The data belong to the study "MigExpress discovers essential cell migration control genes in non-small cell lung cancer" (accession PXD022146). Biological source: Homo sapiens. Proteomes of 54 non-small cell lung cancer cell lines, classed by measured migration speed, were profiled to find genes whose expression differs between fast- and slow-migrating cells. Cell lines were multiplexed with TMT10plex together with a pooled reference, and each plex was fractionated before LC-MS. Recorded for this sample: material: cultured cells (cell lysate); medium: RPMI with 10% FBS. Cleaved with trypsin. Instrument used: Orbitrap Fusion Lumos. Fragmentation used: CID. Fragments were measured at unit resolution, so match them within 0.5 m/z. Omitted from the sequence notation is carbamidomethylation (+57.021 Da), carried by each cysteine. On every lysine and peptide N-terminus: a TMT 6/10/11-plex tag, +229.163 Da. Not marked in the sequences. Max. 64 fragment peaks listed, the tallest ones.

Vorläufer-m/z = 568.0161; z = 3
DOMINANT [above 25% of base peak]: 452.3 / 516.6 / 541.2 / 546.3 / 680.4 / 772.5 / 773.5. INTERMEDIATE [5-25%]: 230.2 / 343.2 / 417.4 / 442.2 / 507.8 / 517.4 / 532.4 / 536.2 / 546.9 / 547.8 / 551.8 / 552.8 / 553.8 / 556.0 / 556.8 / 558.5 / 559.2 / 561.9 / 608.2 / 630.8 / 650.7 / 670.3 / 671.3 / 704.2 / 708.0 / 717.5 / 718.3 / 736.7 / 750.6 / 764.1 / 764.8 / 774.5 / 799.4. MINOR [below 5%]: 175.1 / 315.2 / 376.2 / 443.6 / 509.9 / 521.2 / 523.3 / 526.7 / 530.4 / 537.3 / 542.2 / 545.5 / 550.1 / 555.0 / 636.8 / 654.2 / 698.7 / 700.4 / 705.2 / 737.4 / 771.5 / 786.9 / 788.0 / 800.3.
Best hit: IVVEEGSKNIR (prob. 99%)
Calculated monoisotopic mass: 1701.0191 Da
Precursor mass error: +4.3 ppm
Cleavages seen: 7 of 10
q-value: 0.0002
Observed mass: 1701.026 Da
Annotated peaks: 175.1 y1, 452.3 y6++, 516.6 y7++, 630.8 y9++, 680.4 y10++, 343.2 b1, 442.2 b2, 541.2 b3, 670.3 b4, 799.4 b5, 708.0 b9++, 764.8 b10++, 523.3 b3-H2O, 315.2 a1, 561.9 p-H2O+++, 542.2 b3 M+1, 671.3 b4 M+1, 800.3 b5 M+1